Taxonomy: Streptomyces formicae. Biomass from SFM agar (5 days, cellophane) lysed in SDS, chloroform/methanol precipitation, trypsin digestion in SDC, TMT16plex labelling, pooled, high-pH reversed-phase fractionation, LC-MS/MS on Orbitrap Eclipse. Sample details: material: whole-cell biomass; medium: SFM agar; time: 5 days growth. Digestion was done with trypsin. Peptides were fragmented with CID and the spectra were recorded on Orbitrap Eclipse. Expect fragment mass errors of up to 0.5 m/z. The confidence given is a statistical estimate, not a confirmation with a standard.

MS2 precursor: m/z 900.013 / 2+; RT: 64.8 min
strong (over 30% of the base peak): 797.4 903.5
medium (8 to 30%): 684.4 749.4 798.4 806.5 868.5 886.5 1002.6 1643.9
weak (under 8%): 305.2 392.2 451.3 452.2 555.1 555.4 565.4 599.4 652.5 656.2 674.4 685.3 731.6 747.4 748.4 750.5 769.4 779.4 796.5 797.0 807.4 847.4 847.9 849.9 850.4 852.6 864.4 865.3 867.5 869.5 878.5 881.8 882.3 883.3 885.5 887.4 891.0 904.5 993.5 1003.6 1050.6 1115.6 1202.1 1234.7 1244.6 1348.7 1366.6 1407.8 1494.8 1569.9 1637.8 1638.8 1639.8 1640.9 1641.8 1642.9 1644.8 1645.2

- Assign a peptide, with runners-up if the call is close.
  1. [+304.2071]-SYEIVPGPSNK[+304.2071] (prob. 0.99)

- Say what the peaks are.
  451.3 y1 +K[+304.2071]; 565.4 y2 +N; 749.4 y4 +PS; 806.5 y5 +G; 903.5 y6 +P; 1002.6 y7 +V; 1115.6 y8 +I; 1244.6 y9 +E; 1407.8 y10 +Y; 392.2 b1 +[+304.2071]-S; 555.4 b2 +Y; 684.4 b3 +E; 797.4 b4 +I; 1050.6 b7 +VPG; 1234.7 b9 +PS; 1348.7 b10 +N; 885.5 y6-H2O; 886.5 y6-NH3; 779.4 b4-H2O; 878.5 b5-H2O; 769.4 a4; 868.5 a5; 891.0 precursor-H2O²⁺; 452.2 y1 13C; 685.3 b3 13C; 750.5 y4 13C; 798.4 b4 13C; 807.4 y5 13C; 887.4 y6-NH3 13C; 904.5 y6 13C; 1003.6 y7 13C

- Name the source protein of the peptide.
  Amine oxidase (KY5_6313, A0A291QHY4), residues 324 to 334.

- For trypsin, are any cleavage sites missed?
  None were missed.

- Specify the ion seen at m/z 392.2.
  The annotation at m/z 392.2 is b1, which stands for the first residue (S), charge 1+.